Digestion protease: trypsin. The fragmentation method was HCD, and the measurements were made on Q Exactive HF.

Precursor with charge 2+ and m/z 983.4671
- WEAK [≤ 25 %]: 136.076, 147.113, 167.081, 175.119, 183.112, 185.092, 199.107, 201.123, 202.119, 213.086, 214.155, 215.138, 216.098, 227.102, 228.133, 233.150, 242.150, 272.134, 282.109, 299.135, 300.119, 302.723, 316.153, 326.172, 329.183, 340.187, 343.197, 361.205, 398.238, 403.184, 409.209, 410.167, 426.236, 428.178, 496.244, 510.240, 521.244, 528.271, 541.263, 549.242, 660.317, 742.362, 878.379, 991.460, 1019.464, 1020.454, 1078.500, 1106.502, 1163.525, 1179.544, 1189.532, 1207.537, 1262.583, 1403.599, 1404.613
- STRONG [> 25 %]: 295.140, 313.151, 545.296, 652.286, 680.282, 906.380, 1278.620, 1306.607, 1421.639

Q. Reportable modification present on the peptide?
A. No.

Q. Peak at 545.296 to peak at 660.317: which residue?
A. They sit 115.021 apart, and that matches aspartate (D) (residue mass 115.027).

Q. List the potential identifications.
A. RDNYMPEISTVDPSQLT
Confidence in the match: 0.99

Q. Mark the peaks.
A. Imm-Y (136.076) | internal-PS-H2O (167.081) | internal-IS-H2O (183.112) | internal-PS (185.092) | internal-PE-CO (199.107) | internal-IS (201.123) | internal-DP (213.086) | internal-QL-CO (214.155) | y2-H2O (215.138) | internal-SQ (216.098) | internal-PE (227.102) | y2 (233.150) | internal-QL (242.150) | b2 (272.134) | internal-DPS-H2O (282.109) | internal-PSQ-H2O (295.140) | internal-DPS (300.119) | internal-PSQ (313.151) | internal-TVD (316.153) | internal-SQL (329.183) | internal-PEI (340.187) | y3-H2O (343.197) | y3 (361.205) | internal-STVD (403.184) | internal-PSQL (426.236) | internal-DPSQ (428.178) | b8 2+ (510.240) | a4 (521.244) | y5-NH3 (528.271) | y5 (545.296) | b4 (549.242) | a5 (652.286) | y6 (660.317) | b5 (680.282) | y7-NH3 (742.362) | a7 (878.379) | b7 (906.380) | a8 (991.460) | b8 (1019.464) | a9 (1078.500) | b9 (1106.502) | a10 (1179.544) | b10-H2O (1189.532) | b10 (1207.537) | a11 (1278.620) | b11 (1306.607) | b12-H2O (1403.599) | b12-NH3 (1404.613) | b12 (1421.639)

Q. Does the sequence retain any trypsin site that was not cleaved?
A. 1, after R1.